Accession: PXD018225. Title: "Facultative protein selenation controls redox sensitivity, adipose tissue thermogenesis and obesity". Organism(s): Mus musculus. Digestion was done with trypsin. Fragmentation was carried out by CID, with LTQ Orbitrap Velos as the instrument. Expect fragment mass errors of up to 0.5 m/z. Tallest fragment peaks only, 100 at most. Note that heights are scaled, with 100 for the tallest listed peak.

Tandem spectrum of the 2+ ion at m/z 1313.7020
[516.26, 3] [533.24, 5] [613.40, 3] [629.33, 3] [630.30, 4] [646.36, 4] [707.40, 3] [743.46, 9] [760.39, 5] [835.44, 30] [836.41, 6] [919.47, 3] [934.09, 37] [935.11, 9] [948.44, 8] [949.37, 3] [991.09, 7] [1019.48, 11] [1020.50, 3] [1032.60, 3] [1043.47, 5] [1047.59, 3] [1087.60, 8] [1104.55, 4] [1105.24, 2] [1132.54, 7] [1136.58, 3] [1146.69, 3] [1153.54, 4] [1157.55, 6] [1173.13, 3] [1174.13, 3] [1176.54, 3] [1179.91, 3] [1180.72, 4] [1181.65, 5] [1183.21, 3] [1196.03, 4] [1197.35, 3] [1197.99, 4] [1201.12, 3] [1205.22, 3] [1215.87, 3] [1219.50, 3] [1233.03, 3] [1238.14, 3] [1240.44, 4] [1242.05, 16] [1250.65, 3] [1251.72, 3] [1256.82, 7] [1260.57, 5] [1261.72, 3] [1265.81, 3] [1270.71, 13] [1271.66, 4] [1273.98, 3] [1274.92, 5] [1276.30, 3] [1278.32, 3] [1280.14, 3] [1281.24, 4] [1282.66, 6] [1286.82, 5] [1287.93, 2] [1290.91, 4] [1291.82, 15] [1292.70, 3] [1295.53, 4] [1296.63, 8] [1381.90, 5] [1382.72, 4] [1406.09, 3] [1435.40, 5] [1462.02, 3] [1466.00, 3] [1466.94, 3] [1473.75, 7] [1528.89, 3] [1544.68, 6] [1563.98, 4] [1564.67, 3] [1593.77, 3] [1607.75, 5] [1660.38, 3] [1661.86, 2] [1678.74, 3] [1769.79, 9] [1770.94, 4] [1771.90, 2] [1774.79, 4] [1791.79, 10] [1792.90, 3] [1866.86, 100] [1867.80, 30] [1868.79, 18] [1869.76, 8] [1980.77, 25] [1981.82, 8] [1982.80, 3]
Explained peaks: 707.40 is y4 | 835.44 is y6 +GA | 948.44 is y7 +I | 1019.48 is y8 +A | 1132.54 is y9 +L | 1473.75 is y11 +C(+125.05)I | 1544.68 is y12 +A | 1769.79 is y14 +PQ | 1866.86 is y15 +P | 934.09 is y15²⁺ | 1980.77 is y16 +N | 533.24 is b5 | 646.36 is b6 +I | 1153.54 is b11 | 1607.75 is b14 +C(+125.05)IL | 1678.74 is b15 +A | 1791.79 is b16 +I | 516.26 is b5-NH3 | 629.33 is b6-NH3 | 743.46 is b7-NH3 | 1136.58 is b11-NH3 | 1661.86 is b15-NH3 | 1774.79 is b16-NH3 | 836.41 is y6 isotope | 949.37 is y7 isotope | 1020.50 is y8 isotope | 1770.94 is y14 isotope | 1792.90 is b16 isotope | 1867.80 is y15 isotope | 1981.82 is y16 isotope
Peptide candidates:
- NFSAIINPPQAC(+125.05)ILAIGASEDK(+229.16) | very high, 99%
Formula: C114[13C]4H189N28[15N]O36S
Theoretical neutral mass: 2625.3675 Da
Precursor mass error: +8.3 ppm
Share of listed intensity explained: 53%
Bonds covered: 11 of 21
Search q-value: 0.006
Organism: Mus musculus